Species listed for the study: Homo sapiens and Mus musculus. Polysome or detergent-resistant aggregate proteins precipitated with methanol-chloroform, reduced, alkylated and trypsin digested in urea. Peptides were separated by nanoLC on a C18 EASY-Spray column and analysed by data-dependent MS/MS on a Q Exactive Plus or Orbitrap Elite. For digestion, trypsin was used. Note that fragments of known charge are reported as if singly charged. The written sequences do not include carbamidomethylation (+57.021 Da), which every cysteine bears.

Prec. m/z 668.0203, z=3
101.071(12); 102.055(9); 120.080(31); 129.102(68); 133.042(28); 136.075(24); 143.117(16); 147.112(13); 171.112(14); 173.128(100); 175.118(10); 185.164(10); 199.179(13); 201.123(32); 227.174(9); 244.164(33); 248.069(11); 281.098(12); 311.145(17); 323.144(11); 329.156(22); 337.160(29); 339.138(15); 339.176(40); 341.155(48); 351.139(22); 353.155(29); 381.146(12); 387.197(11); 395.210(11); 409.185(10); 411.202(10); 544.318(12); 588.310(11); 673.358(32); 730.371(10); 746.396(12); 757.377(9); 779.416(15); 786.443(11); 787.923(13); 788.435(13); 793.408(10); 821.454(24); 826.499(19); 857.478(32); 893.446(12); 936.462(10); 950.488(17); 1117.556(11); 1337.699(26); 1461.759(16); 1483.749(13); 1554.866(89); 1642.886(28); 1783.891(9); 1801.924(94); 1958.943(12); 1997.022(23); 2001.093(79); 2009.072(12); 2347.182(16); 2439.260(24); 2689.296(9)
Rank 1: SICSPLVKLNSETDITPK (0.90)
Modifications: only the fixed ones
Elemental formula: C86H148N22O30S
Bond coverage: 6 of 17
Species: Mus musculus
Peak identities: 147.112 (y1+) | 244.164 (y2+) | 1117.556 (y10+) | 1554.866 (y14+) | 821.454 (y15++) | 1801.924 (y16+) | 201.123 (b2+) | 129.102 (y1-H2O+) | 173.128 (a2+) | 102.055 (immonium E) | 133.042 (immonium C(cam))